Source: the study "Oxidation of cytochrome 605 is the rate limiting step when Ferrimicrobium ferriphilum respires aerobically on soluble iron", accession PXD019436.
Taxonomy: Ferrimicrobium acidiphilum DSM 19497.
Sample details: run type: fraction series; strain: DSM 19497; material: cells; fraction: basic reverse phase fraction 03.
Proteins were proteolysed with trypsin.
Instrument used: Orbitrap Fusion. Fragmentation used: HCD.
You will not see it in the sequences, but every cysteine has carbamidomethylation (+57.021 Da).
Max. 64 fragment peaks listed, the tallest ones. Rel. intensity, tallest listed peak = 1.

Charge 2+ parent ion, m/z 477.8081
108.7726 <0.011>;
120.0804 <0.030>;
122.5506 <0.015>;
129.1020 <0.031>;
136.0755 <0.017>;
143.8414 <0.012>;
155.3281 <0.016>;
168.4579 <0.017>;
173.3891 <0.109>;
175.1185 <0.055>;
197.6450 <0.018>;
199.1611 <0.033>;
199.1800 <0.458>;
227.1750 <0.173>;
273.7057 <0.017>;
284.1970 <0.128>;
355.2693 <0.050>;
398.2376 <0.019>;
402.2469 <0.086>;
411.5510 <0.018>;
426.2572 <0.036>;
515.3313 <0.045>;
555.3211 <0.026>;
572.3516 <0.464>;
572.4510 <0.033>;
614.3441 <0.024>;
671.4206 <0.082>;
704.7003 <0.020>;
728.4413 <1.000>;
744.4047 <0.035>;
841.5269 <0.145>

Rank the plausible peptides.
LLGVGLGAVR, near certain, 99%

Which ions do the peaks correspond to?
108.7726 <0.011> none;
120.0804 <0.030> none;
122.5506 <0.015> none;
129.1020 <0.031> none;
136.0755 <0.017> none;
143.8414 <0.012> none;
155.3281 <0.016> none;
168.4579 <0.017> none;
173.3891 <0.109> none;
175.1185 <0.055> y1;
197.6450 <0.018> none;
199.1611 <0.033> none;
199.1800 <0.458> a2;
227.1750 <0.173> b2;
273.7057 <0.017> none;
284.1970 <0.128> b3;
355.2693 <0.050> none;
398.2376 <0.019> none;
402.2469 <0.086> y4;
411.5510 <0.018> none;
426.2572 <0.036> none;
515.3313 <0.045> y5;
555.3211 <0.026> y6-17;
572.3516 <0.464> y6;
572.4510 <0.033> none;
614.3441 <0.024> none;
671.4206 <0.082> y7;
704.7003 <0.020> none;
728.4413 <1.000> y8;
744.4047 <0.035> none;
841.5269 <0.145> y9

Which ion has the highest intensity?
Peak m/z 728.4413 -> y8: the last 8 residues (GVGLGAVR), charge 1+.

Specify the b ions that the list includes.
b2 and b3.